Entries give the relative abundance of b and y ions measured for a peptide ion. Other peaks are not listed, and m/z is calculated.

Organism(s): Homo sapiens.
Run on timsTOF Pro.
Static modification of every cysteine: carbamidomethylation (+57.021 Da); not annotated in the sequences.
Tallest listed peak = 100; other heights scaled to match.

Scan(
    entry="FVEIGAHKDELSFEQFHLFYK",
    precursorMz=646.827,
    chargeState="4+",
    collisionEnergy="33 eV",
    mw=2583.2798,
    peakList={
    707.3875: (100, "y5"),
    673.3324: (72, "y10++"),
    851.9092: (71, "y13++"),
    1048.5154: (64, "y17++"),
    491.7609: (50, "y7++"),
    982.5145: (45, "y7"),
    854.4559: (44, "y6"),
    376.1867: (42, "b3"),
    1064.5286: (37, "b18++"),
    915.9567: (28, "y14++"),
    1702.8112: (21, "y13"),
    1111.5571: (16, "y8"),
    546.2922: (8, "b5"),
    570.3286: (6, "y4")
}
)

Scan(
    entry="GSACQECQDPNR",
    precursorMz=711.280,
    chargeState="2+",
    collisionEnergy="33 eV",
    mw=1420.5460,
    peakList={
    629.3002: (100, "y5"),
    1046.4320: (91, "y8"),
    504.1871: (82, "b5"),
    1036.3458: (81, "b9"),
    789.3308: (72, "y6"),
    918.3734: (71, "y7"),
    1247.4415: (58, "b11"),
    633.2297: (50, "b6"),
    921.3189: (45, "b8"),
    386.2146: (32, "y3"),
    501.2416: (30, "y4"),
    1206.4626: (8, "y9")
}
)

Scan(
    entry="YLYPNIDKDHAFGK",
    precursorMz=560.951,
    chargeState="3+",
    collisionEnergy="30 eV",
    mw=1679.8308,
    peakList={
    459.2274: (100, "y8++"),
    1030.5316: (98, "y9"),
    917.4476: (97, "y8"),
    621.3173: (93, "y11++"),
    572.7909: (91, "y10++"),
    277.1547: (90, "b2"),
    702.8489: (73, "y12++"),
    559.2987: (73, "y5"),
    759.3910: (71, "y13++"),
    1241.6273: (62, "y11"),
    351.2027: (54, "y3"),
    537.2708: (54, "b4"),
    1144.5746: (46, "y10"),
    674.3256: (44, "y6"),
    802.4206: (35, "y7")
}
)

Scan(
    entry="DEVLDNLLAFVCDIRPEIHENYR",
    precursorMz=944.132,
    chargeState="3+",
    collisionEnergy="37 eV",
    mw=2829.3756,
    peakList={
    960.4534: (100, "y7"),
    663.8493: (75, "y10++"),
    457.2293: (68, "b4"),
    959.9651: (67, "y15++"),
    344.1452: (61, "b3"),
    1016.5071: (60, "y16++"),
    1130.5729: (56, "b10"),
    1213.6073: (55, "y9"),
    1187.5841: (48, "y19++"),
    983.5044: (47, "b9"),
    1190.0861: (38, "b20++"),
    924.4465: (21, "y14++")
}
)